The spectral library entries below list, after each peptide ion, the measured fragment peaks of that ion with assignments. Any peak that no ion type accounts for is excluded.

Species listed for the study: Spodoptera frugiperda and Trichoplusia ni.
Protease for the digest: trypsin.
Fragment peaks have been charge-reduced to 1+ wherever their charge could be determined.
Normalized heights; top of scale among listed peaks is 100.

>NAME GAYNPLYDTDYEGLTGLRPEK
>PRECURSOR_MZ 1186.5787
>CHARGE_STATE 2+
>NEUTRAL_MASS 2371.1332
mass;Int.;Annotation
136.08;29;imm. Y
183.15;8;PL-CO internal
211.14;8;PL internal
278.11;16;YN internal
292.13;9;b(3)
489.24;9;PLYD internal
800.47;6;y(7)
970.57;18;y(9)
1262.68;24;y(11)
1377.71;8;y(12)
1478.75;54;y(13)
1593.77;79;y(14)
1756.83;71;y(15)
1869.92;7;y(16)
1966.98;100;y(17)
Chance of being right: 99%

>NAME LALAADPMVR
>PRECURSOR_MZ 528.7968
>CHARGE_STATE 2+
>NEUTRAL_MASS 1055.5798
mass;Int.;Annotation
143.08;1;AA internal
157.13;27;a(2)
175.12;8;y(1)
185.13;44;b(2)
256.16;3;ALA internal
298.21;10;b(3)
485.26;2;y(4)-NH3
502.28;100;y(4)
617.31;10;y(5)
688.34;42;y(6)
759.38;56;y(7)
872.47;44;y(8)
943.51;31;y(9)
Chance of being right: 99%

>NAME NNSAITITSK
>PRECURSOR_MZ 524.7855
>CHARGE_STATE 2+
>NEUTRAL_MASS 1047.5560
mass;Int.;Annotation
129.10;62;y(1)-H2O
229.09;93;b(2)
448.28;86;y(4)
549.32;89;y(5)
662.41;94;y(6)
733.45;74;y(7)
820.48;100;y(8)
Chance of being right: 99%

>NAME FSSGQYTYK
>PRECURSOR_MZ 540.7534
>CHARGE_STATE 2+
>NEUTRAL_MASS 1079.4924
mass;Int.;Annotation
120.08;100;imm. F
129.10;3;y(1)-H2O
130.09;2;y(1)-NH3
136.08;7;imm. Y
147.11;8;y(1)
186.09;2;GQ internal
207.11;47;a(2)
217.10;9;b(2)-H2O
235.11;18;b(2)
273.12;5;SGQ internal
304.13;4;b(3)-H2O
310.18;11;y(2)
360.15;3;SSGQ internal
411.22;19;y(3)
436.18;1;SGQY internal
556.28;1;y(4)-H2O
574.29;18;y(4)
685.32;4;y(5)-NH3
702.35;5;y(5)
742.35;1;y(6)-NH3
759.37;28;y(6)
828.39;13;y(7)-H2O
846.40;96;y(7)
915.42;13;y(8)-H2O
933.43;86;y(8)
Chance of being right: 99%